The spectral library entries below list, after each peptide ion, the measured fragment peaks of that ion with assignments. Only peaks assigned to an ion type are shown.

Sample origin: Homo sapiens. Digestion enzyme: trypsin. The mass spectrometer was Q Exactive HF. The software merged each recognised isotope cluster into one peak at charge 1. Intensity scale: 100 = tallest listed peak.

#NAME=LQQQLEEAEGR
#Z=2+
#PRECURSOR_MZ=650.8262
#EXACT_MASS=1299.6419
[1300.636, 100] <p>,
[175.119, 15] <y(1)>,
[1059.495, 11] <y(9)>,
[642.310, 8] <p-NH3(2+)>,
[803.382, 7] <y(7)>,
[242.150, 6] <b(2)>,
[158.092, 5] <y(1)-NH3>,
[690.303, 4] <y(6)>,
[225.123, 4] <b(2)-NH3>,
[432.218, 4] <y(4)>,
[561.262, 3] <y(5)>,
[641.816, 3] <p-H2O(2+)>,
[931.443, 3] <y(8)>,
[1042.478, 3] <y(9)-NH3>,
[232.141, 3] <y(2)>
Chance of being right: 99%

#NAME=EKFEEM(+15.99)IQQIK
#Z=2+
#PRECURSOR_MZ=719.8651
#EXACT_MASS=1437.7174
[240.134, 100] <b(2)-H2O>,
[1117.579, 63] <y(9)-CH4SO>,
[147.113, 53] <y(1)>,
[405.211, 50] <b(3)>,
[390.166, 46] <internal EM(+15.99)I>,
[260.197, 30] <y(2)>,
[712.431, 22] <y(6)-CH4SO>,
[1181.564, 21] <y(9)>,
[387.203, 21] <b(3)-H2O>,
[516.311, 18] <y(4)>,
[905.459, 18] <y(7)>,
[388.254, 17] <y(3)>,
[258.144, 17] <b(2)>,
[629.397, 16] <y(5)>
Chance of being right: 99%

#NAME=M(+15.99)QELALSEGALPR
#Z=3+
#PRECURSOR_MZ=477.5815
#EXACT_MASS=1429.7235
[513.313, 100] <y(5)>,
[175.119, 43] <y(1)>,
[272.172, 34] <y(2)>,
[729.385, 28] <y(7)>,
[642.353, 28] <y(6)>,
[255.144, 27] <y(2)-NH3>,
[173.128, 25] <internal LS-CO>,
[405.141, 22] <b(3)>,
[589.267, 22] <b(5)>,
[456.293, 21] <y(4)>,
[518.227, 20] <b(4)>,
[276.100, 14] <b(2)>,
[189.087, 13] <internal SE-CO>,
[385.254, 13] <y(3)>,
[217.081, 13] <internal SE>,
[201.123, 10] <internal LS>
Chance of being right: 99%

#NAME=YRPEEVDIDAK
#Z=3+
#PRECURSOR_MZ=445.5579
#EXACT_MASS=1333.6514
[147.112, 100] <y(1)>,
[675.306, 90] <b(5)>,
[218.150, 76] <y(2)>,
[561.283, 66] <y(5)>,
[546.270, 53] <b(4)>,
[201.123, 53] <y(2)-NH3>,
[303.145, 49] <b(2)-NH3>,
[647.311, 43] <a(5)>,
[320.170, 34] <b(2)>,
[333.176, 26] <y(3)>,
[200.139, 22] <y(2)-H2O>
Chance of being right: 99%

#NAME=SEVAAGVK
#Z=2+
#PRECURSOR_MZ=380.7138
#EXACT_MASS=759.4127
[189.087, 100] <a(2)>,
[544.346, 91] <y(6)>,
[217.082, 70] <b(2)>,
[445.276, 63] <y(5)>,
[147.113, 40] <y(1)>,
[299.171, 37] <internal VAAG>,
[374.240, 36] <y(4)>,
[303.203, 28] <y(3)>,
[171.112, 19] <internal VA>,
[200.103, 13] <internal AAG>,
[246.181, 11] <y(2)>,
[242.150, 5] <internal VAA>
Chance of being right: 99%

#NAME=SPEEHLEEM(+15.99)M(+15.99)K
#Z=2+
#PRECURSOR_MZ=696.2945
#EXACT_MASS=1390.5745
[1240.548, 100] <y(10)-CH4SO>,
[885.415, 81] <y(7)-CH4SO>,
[185.092, 65] <b(2)>,
[157.097, 65] <a(2)>,
[296.124, 54] <b(3)-H2O>,
[147.113, 40] <y(1)>,
[377.184, 39] <y(3)-CH4SO>,
[314.134, 36] <b(3)>,
[580.230, 30] <b(5)>,
[294.148, 27] <y(2)>
Chance of being right: 99%